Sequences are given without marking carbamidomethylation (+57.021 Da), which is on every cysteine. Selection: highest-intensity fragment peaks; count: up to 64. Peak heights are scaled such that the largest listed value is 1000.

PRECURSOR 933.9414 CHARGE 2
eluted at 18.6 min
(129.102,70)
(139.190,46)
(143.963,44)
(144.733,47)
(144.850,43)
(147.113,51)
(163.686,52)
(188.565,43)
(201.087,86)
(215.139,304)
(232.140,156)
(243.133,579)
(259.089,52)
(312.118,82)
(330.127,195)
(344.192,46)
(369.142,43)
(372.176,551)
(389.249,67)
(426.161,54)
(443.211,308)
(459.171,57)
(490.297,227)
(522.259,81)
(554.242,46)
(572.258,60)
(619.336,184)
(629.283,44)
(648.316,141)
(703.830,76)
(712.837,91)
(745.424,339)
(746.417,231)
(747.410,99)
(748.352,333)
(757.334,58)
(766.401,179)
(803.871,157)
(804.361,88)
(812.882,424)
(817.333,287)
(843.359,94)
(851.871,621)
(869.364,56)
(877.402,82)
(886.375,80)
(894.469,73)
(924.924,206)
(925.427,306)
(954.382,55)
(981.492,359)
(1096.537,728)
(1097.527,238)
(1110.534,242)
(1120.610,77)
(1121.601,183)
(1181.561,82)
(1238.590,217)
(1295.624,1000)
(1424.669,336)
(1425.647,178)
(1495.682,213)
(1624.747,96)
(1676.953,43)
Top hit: LEEAEGGAESQFETNKK
Certainty: 99%
Next best: none found
Chemical formula: C78H123N21O32 | Theoretical neutral mass: 1865.8643 Da | Precursor mass error: +2.1 ppm | Bonds covered: 15 of 16 | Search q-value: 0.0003 | From protein: Paramyosin (PSYICH_LOCUS13448, A0A9P0GES1) | Neutral mass: 1865.868 Da | Residues the ladder does not order: N15-K16
Identified fragments: y1-H2O 129.102, y1 147.113, int. EA 201.087, a2 215.139, b2 243.133, int. EE 259.089, int. EEA-H2O 312.118, int. EEA 330.127, int. TNK 344.192, b3 372.176, y3 389.249, b4 443.211, int. EEAE 459.171, y4 490.297, b5-H2O 554.242, b5 572.258, y5 619.336, b6 629.283, y12++ 648.316, y13-H2O++ 703.830, y13++ 712.837, y14++ 748.352, b8 757.334, y6 766.401, y15-H2O++ 803.871, y15-NH3++ 804.361, y15++ 812.882, b16-H2O++ 851.871, y16++ 877.402, b9 886.375, y7 894.469, precursor-H2O++ 924.924, precursor-NH3++ 925.427, y8 981.492, y9 1110.534, y10 1181.561, y11 1238.590, y12 1295.624, y13 1424.669, y14 1495.682, y15 1624.747

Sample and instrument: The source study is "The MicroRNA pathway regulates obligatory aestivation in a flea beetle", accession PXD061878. Organism(s): Psylliodes chrysocephalus. Conditions of this sample: material: whole body, adult females (pool of 4). Proteins were proteolysed with trypsin. MS instrument: Q Exactive | fragmentation: HCD.